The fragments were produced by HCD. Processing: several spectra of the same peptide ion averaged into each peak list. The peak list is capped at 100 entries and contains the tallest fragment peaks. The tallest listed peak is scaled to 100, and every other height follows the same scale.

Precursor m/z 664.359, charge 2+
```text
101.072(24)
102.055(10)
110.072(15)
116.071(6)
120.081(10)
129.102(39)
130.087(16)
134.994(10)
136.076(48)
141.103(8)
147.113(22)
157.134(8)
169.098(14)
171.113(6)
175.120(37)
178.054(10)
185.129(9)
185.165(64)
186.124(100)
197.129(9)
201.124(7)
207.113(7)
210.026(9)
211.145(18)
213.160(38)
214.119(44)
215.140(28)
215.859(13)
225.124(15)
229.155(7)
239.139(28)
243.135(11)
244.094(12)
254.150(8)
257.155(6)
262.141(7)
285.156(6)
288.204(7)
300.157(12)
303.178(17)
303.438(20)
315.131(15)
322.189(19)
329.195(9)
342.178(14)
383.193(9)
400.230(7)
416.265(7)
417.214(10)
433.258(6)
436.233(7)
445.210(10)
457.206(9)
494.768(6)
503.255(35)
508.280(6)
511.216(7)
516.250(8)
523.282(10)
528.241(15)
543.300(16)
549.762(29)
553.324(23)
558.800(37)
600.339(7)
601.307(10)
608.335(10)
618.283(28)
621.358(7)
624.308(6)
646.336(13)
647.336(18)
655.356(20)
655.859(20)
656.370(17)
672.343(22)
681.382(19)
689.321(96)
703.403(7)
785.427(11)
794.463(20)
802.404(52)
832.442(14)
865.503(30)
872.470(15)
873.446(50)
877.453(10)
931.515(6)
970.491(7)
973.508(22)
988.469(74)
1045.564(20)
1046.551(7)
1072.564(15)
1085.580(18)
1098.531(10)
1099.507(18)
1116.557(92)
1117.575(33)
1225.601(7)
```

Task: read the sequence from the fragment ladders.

The precursor at m/z 664.359 with charge 2+ has a neutral mass of 1326.703 Da.

y series, read from the C-terminus, starting from water plus a proton (19.018):
y1 175.120: +156.102 = R
y2 288.204: +113.084 = L/I
y3 416.265: +128.061 = Q
y4 553.324: +137.059 = H
y5 681.382: +128.058 = Q
y6 794.463: +113.081 = L/I
y7 865.503: +71.040 = A
y9 1085.580: +220.077 = a gap consistent with G + Y
Last y -> MH+ (whole peptide): 242.13 = a gap consistent with E + L/I, or K + N

Reading from the N-terminal end, the b series starts at a proton (1.007):
b2 243.135: +242.128 = a gap consistent with E + L/I, or K + N
b3 300.157: +57.022 = G
b 647.336: +347.179 = unidentified residues

Given the precursor mass, the b ion at 300.157 and the y ion at 865.503 break bonds that are 163.06 apart: Y

That gives [242.128 Da]GYALQHQLR; these steps do not settle the rest. Mass does not tell L from I, so L stands for either.

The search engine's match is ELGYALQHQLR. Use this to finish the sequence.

EL accounts for the 242.128 gap (calc. 242.127).
Its calculated mass is 1326.704 Da, and the precursor gives 1326.703.

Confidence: 99%
What each peak is:
- immonium Q, 101.072
- a1, 102.055
- immonium H, 110.072
- immonium Y, 136.076
- y1, 175.120
- a2, 215.140
- b2-H2O, 225.124
- b2, 243.135
- y2, 288.204
- b3, 300.157
- y3, 416.265
- y7^2, 433.258
- b4-H2O, 445.210
- b5-H2O, 516.250
- y9^2, 543.300
- y4, 553.324
- b6, 647.336
- precursor-H2O^2, 655.356
- precursor-NH3^2, 655.859
- precursor-NH3^2 iso1, 656.370
- y5, 681.382
- y6, 794.463
- y7, 865.503
- y9, 1085.580